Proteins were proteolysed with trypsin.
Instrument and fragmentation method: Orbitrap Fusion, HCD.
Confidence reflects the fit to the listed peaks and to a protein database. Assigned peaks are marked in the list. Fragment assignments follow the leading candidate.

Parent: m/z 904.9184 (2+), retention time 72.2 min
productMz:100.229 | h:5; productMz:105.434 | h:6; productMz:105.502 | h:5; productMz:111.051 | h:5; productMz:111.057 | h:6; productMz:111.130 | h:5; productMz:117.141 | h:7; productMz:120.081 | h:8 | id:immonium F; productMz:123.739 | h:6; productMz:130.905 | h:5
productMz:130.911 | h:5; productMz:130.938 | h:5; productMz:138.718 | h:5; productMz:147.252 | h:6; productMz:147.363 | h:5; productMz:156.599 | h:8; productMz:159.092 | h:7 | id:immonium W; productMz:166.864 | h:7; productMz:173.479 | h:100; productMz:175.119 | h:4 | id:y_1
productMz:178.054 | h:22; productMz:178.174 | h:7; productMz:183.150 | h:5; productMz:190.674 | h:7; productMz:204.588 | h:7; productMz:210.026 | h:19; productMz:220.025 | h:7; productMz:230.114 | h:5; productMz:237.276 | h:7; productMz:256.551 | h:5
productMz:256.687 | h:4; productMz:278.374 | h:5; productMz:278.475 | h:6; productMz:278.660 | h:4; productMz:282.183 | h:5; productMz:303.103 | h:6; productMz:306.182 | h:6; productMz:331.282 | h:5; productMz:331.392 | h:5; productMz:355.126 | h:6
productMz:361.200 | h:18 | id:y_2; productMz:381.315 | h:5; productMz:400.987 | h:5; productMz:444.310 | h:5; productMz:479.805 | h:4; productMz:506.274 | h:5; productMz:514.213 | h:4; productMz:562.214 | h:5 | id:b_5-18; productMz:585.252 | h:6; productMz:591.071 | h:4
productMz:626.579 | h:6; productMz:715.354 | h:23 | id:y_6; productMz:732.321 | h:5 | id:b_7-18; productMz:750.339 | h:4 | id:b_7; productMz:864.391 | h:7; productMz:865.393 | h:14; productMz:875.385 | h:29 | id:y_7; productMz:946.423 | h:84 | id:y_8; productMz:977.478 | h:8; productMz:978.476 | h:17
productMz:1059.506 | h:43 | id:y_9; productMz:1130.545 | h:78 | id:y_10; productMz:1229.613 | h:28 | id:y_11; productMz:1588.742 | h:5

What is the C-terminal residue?
R (arginine).

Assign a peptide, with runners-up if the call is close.
FDDTTVAIAC(+57.02)GPAEWR, probability 99%